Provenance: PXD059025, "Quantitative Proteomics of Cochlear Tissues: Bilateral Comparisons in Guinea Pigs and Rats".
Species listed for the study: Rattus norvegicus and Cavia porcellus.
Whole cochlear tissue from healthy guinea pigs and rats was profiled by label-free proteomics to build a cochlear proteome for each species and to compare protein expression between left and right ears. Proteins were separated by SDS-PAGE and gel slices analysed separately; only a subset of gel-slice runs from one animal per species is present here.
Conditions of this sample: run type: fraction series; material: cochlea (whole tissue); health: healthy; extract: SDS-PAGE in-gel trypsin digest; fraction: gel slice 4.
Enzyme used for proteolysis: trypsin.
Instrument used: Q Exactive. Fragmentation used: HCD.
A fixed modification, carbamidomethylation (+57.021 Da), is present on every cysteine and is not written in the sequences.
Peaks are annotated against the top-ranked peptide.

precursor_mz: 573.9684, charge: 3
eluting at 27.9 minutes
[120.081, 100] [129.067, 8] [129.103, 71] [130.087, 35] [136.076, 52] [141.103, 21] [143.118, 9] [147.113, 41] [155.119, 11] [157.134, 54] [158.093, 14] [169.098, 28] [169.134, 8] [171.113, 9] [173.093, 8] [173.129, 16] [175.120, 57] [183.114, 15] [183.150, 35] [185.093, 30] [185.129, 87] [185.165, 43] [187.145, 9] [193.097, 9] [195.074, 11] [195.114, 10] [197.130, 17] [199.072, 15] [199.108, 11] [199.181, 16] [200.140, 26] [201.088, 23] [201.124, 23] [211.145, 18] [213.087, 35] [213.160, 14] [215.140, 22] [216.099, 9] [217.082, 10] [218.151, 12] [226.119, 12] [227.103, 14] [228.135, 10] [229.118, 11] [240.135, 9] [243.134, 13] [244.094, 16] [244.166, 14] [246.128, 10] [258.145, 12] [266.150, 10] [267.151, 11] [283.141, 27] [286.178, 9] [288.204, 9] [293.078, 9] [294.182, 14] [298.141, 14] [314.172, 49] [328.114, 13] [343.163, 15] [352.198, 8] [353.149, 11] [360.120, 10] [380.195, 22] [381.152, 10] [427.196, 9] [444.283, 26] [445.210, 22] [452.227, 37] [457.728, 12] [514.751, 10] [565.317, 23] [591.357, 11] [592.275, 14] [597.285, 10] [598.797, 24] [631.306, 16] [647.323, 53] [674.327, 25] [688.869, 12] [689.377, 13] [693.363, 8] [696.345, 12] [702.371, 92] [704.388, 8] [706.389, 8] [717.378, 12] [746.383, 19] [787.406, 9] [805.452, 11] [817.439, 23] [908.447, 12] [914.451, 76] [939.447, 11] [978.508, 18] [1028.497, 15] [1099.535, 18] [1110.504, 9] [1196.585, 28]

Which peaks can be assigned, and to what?
y_1 (175.120), y_4 (452.227), y_5 (565.317), y_6 (702.371), y_8 (914.451), y_8^2 (457.728), y_9 (1028.497), y_9^2 (514.751), y_10 (1099.535), y_11 (1196.585), y_11^2 (598.797), y_12^2 (647.323), b_2 (185.129), b_3 (314.172), y_1-17 (158.093), a_2 (157.134), a_3 (286.178), IGG internal (228.135), PPA internal (266.150), PAN internal (283.141), PPAN internal (380.195), PPANPD internal (592.275), imm(Y) (136.076)

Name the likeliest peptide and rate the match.
- IAELPPANPDHIGGYR, firm, 99%

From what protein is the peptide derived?
Solute carrier family 25 member 12 (SLC25A12, H0VRX2, Cavia porcellus), residues 625 to 640.

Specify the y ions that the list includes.
y1, y4, y5, y6, y8, y9, y10, y11 and y12.

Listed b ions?
b2 and b3.